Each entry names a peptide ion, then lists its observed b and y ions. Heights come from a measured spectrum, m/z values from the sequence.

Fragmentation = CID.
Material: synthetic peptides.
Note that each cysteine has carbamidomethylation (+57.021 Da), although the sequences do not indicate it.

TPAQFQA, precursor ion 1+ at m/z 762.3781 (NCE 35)
270.145	40 = b3
365.182	130 = y3
398.203	540 = b4
493.241	160 = y4
545.272	830 = b5
564.278	110 = y5
661.330	120 = y6
673.330	1000 = b6

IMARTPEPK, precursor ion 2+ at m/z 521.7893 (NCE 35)
244.166	330 = y2
245.132	50 = b2
399.727	20 = y7++
400.210	10 = b7++
448.737	20 = b8++
465.247	60 = y8++
470.261	20 = y4
472.270	30 = b4
571.309	20 = y5
573.318	30 = b5
670.370	10 = b6
727.410	20 = y6
798.447	150 = y7
799.413	1000 = b7
896.466	20 = b8
929.487	40 = y8

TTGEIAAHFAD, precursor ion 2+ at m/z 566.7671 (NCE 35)
203.103	90 = b2
205.082	20 = y2
316.145	10 = y6++
352.150	70 = y3
372.687	30 = y7++
389.167	120 = b4
391.196	70 = b8++
437.209	30 = y8++
464.730	190 = b9++
465.719	100 = y9++
489.209	180 = y4
500.248	1000 = b10++
502.251	180 = b5
516.243	90 = y10++
560.246	230 = y5
573.288	10 = b6
631.283	400 = y6
644.325	40 = b7
744.367	250 = y7
781.384	150 = b8
873.410	40 = y8
928.452	130 = b9
930.432	490 = y9
999.489	110 = b10

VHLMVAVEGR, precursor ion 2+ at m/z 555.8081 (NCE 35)
232.140	50 = y2
237.135	400 = b2
350.219	380 = b3
361.183	50 = y3
460.251	90 = y4
481.259	120 = b4
506.274	280 = y9++
531.289	250 = y5
580.328	150 = b5
630.357	230 = y6
651.365	80 = b6
750.433	60 = b7
761.397	540 = y7
874.482	1000 = y8
879.476	60 = b8

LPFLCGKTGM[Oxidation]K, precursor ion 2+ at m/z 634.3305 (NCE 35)
211.144	40 = b2
294.148	20 = y2
351.170	30 = y3
358.213	230 = b3
399.186	50 = y7++
452.217	90 = y4
455.728	30 = y8++
471.297	80 = b4
529.262	480 = y9++
561.278	30 = b10++
577.788	1000 = y10++
580.312	50 = y5
637.334	30 = y6
688.349	20 = b6
797.364	380 = y7
816.444	90 = b7
910.448	250 = y8
917.491	20 = b8
974.513	30 = b9
1057.517	220 = y9
1121.548	60 = b10
1154.570	20 = y10

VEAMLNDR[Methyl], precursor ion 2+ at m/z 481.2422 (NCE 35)
189.135	30 = y1
229.118	370 = b2
300.155	140 = b3
304.162	30 = y2
331.668	10 = y5++
367.187	50 = y6++
418.204	200 = y3
431.196	140 = b4
531.289	270 = y4
544.280	90 = b5
658.323	10 = b6
662.329	220 = y5
733.366	1000 = y6
773.350	30 = b7
862.409	30 = y7

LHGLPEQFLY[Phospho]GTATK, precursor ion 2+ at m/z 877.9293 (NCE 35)
251.150	80 = b2
308.172	160 = b3
319.198	20 = y3
420.245	10 = y4
421.256	190 = b4
477.267	50 = y5
518.309	10 = b5
554.757	10 = y9++
619.279	10 = y10++
647.351	30 = b6
667.805	100 = y11++
718.834	20 = b12++
720.296	140 = y6
724.347	30 = y12++
752.858	30 = y13++
754.353	20 = b13++
775.410	60 = b7
804.877	40 = b14++
821.387	140 = y14++
833.380	110 = y7
922.478	50 = b8
980.449	90 = y8
1035.562	90 = b9
1108.507	10 = y9
1237.550	30 = y10
1278.592	60 = b10
1334.603	1000 = y11
1335.613	310 = b11
1436.661	20 = b12
1447.687	50 = y12
1504.708	400 = y13
1507.698	30 = b13
1608.746	30 = b14

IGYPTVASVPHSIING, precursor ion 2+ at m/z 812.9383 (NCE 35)
303.166	20 = y3
334.176	30 = b3
416.250	20 = y4
431.229	20 = b4
497.769	20 = y10++
532.277	20 = b5
561.801	10 = b11++
597.828	20 = y12++
605.317	50 = b12++
631.345	200 = b6
640.341	250 = y6
646.354	630 = y13++
661.859	80 = b13++
702.382	120 = b7
718.401	200 = b14++
727.886	170 = y14++
737.394	1000 = y7
756.396	70 = y15++
775.422	290 = b15++
789.414	90 = b8
836.462	130 = y8
888.483	130 = b9
923.495	260 = y9
985.535	10 = b10
994.532	410 = y10
1093.600	110 = y11
1122.594	40 = b11
1194.648	50 = y12
1209.626	20 = b12
1291.700	190 = y13
1322.710	100 = b13
1435.794	60 = b14

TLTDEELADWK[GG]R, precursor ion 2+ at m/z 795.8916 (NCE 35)
316.187	30 = b3
417.257	280 = y2
431.214	60 = b4
560.256	70 = b5
580.788	60 = y8++
603.336	1000 = y3
638.302	90 = y9++
689.299	630 = b6
718.363	970 = y4
745.368	60 = y11++
789.400	540 = y5
802.383	50 = b7
873.420	140 = b8
902.484	480 = y6
988.447	260 = b9
1031.527	340 = y7
1160.569	140 = y8
1174.526	70 = b10
1275.596	120 = y9
1376.644	150 = y10
1416.664	100 = b11

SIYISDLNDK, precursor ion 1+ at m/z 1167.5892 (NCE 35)
364.187	180 = b3
376.183	170 = y3
477.271	130 = b4
489.267	690 = y4
564.303	80 = b5
604.294	350 = y5
679.330	210 = b6
691.326	950 = y6
792.414	150 = b7
804.410	500 = y7
906.457	70 = b8
967.473	1000 = y8
1021.484	280 = b9
1080.557	30 = y9

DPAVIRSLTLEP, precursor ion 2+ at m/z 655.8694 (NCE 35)
245.113	40 = y2
284.124	30 = b3
358.197	10 = y3
383.193	50 = b4
459.245	70 = y4
496.277	20 = b5
533.816	50 = b10++
598.356	1000 = y11++
815.462	20 = y7
852.494	220 = b8
928.546	60 = y8
953.541	60 = b9
1066.625	250 = b10
1195.704	350 = y11